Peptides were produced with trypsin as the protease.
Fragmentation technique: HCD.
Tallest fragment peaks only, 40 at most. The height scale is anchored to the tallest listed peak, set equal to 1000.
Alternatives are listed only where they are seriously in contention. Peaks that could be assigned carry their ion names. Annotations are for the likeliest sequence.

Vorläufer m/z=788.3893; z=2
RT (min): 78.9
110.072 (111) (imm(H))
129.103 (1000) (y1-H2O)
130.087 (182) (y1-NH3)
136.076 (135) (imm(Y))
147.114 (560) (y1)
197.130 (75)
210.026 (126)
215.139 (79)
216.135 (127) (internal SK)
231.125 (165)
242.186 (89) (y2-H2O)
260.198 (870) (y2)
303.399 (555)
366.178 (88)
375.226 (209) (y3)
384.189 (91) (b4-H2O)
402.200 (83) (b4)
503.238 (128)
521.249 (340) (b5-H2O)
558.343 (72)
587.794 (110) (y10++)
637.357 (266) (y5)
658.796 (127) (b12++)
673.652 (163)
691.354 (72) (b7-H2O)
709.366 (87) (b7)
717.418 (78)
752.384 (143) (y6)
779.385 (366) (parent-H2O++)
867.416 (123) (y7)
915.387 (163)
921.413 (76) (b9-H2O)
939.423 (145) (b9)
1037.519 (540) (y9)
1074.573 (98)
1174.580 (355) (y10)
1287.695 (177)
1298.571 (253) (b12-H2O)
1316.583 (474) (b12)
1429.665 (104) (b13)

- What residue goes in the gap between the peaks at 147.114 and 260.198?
  The gap is 113.084, which matches leucine or isoleucine (L/I), residue mass 113.084.

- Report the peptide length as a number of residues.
  Residue count: 14.

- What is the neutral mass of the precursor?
  Neutral mass: 1574.764 Da; formula: (m/z − 1.00728) × 2.

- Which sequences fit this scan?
  EGSKHGIDDYVDIK
Estimated confidence: confident

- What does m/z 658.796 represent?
  The peak at m/z 658.796 is the ion b12++, which here means the first 12 residues (EGSKHGIDDYVD), charge 2+.

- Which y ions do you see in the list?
  y1, y2, y3, y5, y6, y7, y9 and y10.

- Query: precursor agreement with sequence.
  Theory gives m/z 788.3861; the error is then +4.1 ppm.

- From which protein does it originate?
  Succinate-semialdehyde dehydrogenase (Ssadh, Q9VBP6), residues 486 to 499.